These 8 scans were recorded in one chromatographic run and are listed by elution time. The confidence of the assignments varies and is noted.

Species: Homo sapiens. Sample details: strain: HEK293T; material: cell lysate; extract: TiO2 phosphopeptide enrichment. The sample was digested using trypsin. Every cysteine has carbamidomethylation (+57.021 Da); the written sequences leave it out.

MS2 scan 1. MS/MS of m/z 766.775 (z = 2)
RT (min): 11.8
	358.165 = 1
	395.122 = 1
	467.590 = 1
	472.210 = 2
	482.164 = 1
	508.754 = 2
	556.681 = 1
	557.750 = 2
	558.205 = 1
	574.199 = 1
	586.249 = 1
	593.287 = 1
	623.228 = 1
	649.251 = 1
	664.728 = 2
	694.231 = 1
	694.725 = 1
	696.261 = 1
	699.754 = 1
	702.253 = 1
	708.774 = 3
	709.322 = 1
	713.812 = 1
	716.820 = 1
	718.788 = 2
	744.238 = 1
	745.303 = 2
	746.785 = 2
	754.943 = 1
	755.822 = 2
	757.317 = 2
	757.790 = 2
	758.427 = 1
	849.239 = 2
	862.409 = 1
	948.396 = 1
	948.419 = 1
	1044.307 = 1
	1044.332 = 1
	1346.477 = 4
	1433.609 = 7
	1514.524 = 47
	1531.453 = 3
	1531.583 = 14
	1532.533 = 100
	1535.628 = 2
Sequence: EGREPDY[+79.9663]SEY[+79.9663]K
Assignment confidence: 75%
Competing matches: EGREPDY[+79.9663]S[+79.9663]EYK (10%)
Too few site-determining ions to place the modification firmly.
Fragment ions for the leading candidate:
mz,ion
849.239,y(5)
1346.477,y(9)
702.253,y(10) 2+
472.210,b(4)
1044.307,y(7)-NH3
664.728,y(9)-H2O 2+
1532.533,precursor

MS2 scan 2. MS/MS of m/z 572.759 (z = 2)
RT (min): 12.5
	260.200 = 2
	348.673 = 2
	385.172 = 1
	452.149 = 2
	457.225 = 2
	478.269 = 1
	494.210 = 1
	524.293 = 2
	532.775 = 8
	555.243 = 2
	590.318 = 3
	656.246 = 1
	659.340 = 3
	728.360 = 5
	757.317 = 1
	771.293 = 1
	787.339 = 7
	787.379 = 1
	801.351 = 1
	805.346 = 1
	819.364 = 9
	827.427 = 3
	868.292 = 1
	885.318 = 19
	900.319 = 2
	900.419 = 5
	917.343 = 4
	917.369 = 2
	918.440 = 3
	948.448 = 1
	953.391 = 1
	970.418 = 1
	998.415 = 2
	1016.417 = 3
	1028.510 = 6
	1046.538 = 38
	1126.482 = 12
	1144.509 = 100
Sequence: KVCS[+79.9663]TNDLK
Assignment confidence: 98%
Fragment ions:
mz,ion
260.200,y(2)
590.318,y(5)
757.317,y(6)
917.343,y(7)
1016.417,y(8)
656.246,b(5)
885.318,b(7)
998.415,b(8)
659.340,y(6)-H3PO4
819.364,y(7)-H3PO4
900.319,y(7)-NH3
918.440,y(8)-H3PO4
457.225,b(4)-H3PO4
787.339,b(7)-H3PO4
868.292,b(7)-NH3
900.419,b(8)-H3PO4
1144.509,precursor

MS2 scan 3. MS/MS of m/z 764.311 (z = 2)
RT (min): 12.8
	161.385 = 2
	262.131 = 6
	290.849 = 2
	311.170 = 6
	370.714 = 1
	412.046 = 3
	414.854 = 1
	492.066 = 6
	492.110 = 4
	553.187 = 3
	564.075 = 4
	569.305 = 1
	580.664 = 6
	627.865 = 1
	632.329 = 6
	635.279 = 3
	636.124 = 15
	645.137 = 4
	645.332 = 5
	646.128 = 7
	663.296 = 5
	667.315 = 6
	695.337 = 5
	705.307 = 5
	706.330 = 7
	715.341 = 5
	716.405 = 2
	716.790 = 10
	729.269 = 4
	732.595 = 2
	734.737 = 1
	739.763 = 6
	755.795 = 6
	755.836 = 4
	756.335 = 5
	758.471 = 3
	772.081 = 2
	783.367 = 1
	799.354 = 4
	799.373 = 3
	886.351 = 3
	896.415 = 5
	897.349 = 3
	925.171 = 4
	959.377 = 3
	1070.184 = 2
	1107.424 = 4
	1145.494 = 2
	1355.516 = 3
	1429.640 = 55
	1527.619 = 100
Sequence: RPISDDDCPSAS[+79.9663]K
Assignment confidence: 70%
Competing matches: RPISDDDCPS[+79.9663]ASK (20%)
Too few site-determining ions to place the modification firmly.
Fragment ions for the leading candidate:
mz,ion
729.269,y(6)
569.305,b(5)
799.354,b(7)
959.377,b(8)
667.315,b(6)-NH3
755.795,precursor-NH3 2+
1527.619,precursor

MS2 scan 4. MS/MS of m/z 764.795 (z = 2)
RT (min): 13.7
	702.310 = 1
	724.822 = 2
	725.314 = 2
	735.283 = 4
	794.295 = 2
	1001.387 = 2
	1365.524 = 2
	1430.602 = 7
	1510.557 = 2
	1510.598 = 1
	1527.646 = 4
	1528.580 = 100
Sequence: GAY[+79.9663]REHPYGRY[+79.9663]
Assignment confidence: 35%
Competing matches: GAY[+79.9663]REHPY[+79.9663]GRY (25%)
Too few site-determining ions to place the modification firmly.
Fragment ions for the leading candidate:
mz,ion
735.283,y(5)
1001.387,y(7)
794.295,b(6)
1528.580,precursor

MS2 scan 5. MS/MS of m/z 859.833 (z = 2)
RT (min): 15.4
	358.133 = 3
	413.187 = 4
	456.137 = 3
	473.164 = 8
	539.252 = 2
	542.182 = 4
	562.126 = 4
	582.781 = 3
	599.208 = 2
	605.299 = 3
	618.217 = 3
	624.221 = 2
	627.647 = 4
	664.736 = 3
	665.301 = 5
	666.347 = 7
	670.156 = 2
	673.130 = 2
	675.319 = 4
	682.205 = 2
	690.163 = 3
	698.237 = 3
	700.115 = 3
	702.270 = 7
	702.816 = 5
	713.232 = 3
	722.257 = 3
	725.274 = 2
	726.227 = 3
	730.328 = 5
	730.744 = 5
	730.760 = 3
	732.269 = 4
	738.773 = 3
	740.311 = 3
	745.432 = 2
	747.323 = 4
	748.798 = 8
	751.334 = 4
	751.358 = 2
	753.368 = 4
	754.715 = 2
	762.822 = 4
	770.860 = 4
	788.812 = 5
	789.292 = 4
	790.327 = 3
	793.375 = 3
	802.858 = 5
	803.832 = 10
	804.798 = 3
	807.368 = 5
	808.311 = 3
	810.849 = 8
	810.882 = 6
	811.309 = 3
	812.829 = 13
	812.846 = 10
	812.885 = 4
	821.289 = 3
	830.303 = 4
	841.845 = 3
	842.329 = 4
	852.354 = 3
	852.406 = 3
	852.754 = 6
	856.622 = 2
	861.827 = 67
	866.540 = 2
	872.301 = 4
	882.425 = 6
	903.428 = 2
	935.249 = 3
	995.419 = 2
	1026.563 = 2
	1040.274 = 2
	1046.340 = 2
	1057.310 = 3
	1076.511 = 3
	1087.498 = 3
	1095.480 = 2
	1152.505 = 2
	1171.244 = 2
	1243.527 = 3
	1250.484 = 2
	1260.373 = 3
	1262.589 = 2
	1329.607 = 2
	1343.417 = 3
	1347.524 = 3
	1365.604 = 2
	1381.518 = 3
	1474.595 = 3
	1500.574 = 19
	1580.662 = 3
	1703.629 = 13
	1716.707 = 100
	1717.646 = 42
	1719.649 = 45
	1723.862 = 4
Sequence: MCS[+79.9663]PSPDATSGTGSQR
Assignment confidence: 60%
Competing matches: MCSPS[+79.9663]PDATSGTGSQR (25%)
Too few site-determining ions to place the modification firmly.
Fragment ions for the leading candidate:
mz,ion
605.299,y(6)
793.375,y(8)
1076.511,y(11)
675.319,y(7)-NH3
1329.607,y(14)-H3PO4
665.301,y(14)-H3PO4 2+
810.849,precursor-H3PO4 2+

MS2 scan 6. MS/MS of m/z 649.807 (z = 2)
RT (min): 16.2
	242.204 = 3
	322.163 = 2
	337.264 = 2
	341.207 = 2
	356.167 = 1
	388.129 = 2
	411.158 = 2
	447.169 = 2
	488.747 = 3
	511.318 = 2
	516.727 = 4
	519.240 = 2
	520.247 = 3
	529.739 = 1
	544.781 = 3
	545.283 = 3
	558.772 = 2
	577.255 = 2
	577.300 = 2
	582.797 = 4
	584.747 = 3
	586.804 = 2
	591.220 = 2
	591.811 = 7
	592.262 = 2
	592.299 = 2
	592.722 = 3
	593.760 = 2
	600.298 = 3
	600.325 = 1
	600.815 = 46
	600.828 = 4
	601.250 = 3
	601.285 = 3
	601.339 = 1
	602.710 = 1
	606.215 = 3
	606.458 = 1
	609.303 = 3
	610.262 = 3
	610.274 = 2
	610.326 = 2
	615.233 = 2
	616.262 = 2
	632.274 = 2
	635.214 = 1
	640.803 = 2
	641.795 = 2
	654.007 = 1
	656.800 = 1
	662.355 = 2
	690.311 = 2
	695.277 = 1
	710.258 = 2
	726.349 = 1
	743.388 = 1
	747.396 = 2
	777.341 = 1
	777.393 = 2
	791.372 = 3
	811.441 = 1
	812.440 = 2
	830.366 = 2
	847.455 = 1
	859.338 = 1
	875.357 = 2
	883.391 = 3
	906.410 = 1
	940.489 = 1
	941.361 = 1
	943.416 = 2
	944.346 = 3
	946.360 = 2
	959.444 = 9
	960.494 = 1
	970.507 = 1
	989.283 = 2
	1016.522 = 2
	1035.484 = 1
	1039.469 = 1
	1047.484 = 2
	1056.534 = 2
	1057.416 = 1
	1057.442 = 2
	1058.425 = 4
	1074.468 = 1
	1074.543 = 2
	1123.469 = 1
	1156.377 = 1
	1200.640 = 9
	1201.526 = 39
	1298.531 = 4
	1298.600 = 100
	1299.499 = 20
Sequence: LKLS[+79.9663]SGNEENK
Assignment confidence: 95%
Fragment ions:
mz,ion
519.240,y(4)
690.311,y(6)
777.341,y(7)
944.346,y(8)
1057.416,y(9)
609.303,b(5)
616.262,y(5)-NH3
959.444,y(9)-H3PO4
584.747,y(10)-NH3 2+
337.264,b(3)-H2O
511.318,b(5)-H3PO4
811.441,b(8)-H3PO4
940.489,b(9)-H3PO4
600.815,precursor-H3PO4 2+
640.803,precursor-H2O 2+
1298.600,precursor

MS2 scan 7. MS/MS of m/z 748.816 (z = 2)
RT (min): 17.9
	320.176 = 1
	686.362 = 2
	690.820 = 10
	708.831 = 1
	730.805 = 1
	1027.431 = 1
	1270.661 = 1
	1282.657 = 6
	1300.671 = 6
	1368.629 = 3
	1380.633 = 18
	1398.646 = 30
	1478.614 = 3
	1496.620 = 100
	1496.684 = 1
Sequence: RYPS[+79.9663]SISSS[+79.9663]PQK
Assignment confidence: 25%
Competing matches: RYPSS[+79.9663]ISSS[+79.9663]PQK (20%); RYPS[+79.9663]SISS[+79.9663]SPQK (5%); RYPSSIS[+79.9663]SS[+79.9663]PQK (5%)
Too few site-determining ions to place the modification firmly.
Fragment ions for the leading candidate:
mz,ion
320.176,b(2)
686.362,b(6)-H3PO4
1027.431,b(9)-H3PO4
1496.620,precursor

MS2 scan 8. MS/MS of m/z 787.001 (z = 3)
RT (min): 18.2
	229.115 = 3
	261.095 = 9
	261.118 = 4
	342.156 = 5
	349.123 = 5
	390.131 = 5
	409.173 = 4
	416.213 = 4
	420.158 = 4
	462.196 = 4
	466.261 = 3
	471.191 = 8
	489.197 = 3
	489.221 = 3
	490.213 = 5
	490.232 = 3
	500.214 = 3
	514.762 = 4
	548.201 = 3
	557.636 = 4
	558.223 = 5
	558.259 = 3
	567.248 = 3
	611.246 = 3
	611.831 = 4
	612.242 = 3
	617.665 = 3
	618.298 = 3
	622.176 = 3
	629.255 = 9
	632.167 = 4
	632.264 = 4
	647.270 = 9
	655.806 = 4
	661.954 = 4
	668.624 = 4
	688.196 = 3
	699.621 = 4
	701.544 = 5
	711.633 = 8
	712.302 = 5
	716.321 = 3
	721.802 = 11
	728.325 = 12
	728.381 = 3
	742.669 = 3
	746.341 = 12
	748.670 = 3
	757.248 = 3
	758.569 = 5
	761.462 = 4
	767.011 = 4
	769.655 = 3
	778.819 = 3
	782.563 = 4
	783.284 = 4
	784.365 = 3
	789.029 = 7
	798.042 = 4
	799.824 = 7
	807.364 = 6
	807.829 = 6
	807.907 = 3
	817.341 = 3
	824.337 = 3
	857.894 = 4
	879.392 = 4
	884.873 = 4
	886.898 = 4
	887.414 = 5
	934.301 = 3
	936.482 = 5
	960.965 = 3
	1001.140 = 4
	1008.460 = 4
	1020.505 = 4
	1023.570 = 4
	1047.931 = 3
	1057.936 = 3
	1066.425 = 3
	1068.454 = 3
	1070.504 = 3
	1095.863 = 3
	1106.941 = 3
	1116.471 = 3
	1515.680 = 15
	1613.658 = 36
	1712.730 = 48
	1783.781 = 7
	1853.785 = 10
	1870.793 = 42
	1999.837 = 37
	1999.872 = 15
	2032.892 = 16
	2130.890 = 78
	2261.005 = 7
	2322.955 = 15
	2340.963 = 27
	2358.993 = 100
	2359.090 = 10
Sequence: EVMESAVGNSSGSGQNEES[+79.9663]PRK
Assignment confidence: 80%
Fragment ions:
mz,ion
721.802,y(13) 2+
778.819,y(14) 2+
1613.658,y(15)
1712.730,y(16)
1783.781,y(17)
1870.793,y(18)
1999.837,y(19)
2130.890,y(20)
229.115,b(2)
489.197,b(4)
647.270,b(6)
746.341,b(7)
1106.941,b(21) 2+
1515.680,y(15)-H3PO4
1853.785,y(18)-NH3
886.898,y(18)-H3PO4 2+
2032.892,y(20)-H3PO4
471.191,b(4)-H2O
558.223,b(5)-H2O
629.255,b(6)-H2O
728.325,b(7)-H2O
2358.993,precursor